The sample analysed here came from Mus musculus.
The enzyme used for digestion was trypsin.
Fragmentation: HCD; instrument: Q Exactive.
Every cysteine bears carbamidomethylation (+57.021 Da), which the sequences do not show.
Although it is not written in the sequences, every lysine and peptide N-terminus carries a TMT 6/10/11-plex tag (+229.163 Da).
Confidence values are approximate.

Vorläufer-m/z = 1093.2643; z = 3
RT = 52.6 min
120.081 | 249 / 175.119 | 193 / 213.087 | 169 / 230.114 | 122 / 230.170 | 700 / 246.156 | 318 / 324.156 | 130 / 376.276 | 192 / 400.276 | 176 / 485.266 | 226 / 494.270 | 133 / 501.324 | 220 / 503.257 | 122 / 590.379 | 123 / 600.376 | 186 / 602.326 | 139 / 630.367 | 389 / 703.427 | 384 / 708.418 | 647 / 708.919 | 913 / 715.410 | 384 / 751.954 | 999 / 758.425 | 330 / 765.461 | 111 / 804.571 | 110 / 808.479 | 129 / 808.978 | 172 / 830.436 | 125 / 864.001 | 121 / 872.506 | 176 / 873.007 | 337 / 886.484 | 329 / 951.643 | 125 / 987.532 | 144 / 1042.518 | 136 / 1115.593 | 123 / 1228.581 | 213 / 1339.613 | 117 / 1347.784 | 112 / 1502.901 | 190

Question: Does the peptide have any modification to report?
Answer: None to report.

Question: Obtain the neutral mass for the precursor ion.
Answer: That works out to 3276.771 Da: (m/z − 1.00728) × 3.

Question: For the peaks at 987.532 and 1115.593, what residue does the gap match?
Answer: The match is glutamine (Q): gap 128.061, residue mass 128.059.

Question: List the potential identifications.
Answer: GLTEQQTQFTSLPDPPEVEFAKK [highly likely]

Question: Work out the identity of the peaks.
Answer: F immonium at 120.081, tag ion at 230.170, int(PPE) at 324.156, y1 at 376.276, b2 at 400.276, b3 at 501.324, y6²⁺ at 590.379, b4 at 630.367, y8²⁺ at 703.427, y9²⁺ at 751.954, b5 at 758.425, y3 at 804.571, b6 at 886.484, y4 at 951.643, b7 at 987.532, b8 at 1115.593, y9 at 1502.901

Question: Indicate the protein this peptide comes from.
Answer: Nebulin (Neb, A0A571BF58), residues 240 to 262 (not unique: other genes encoding it, 1).

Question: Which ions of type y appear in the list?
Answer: y1, y3, y4, y6, y8 and y9.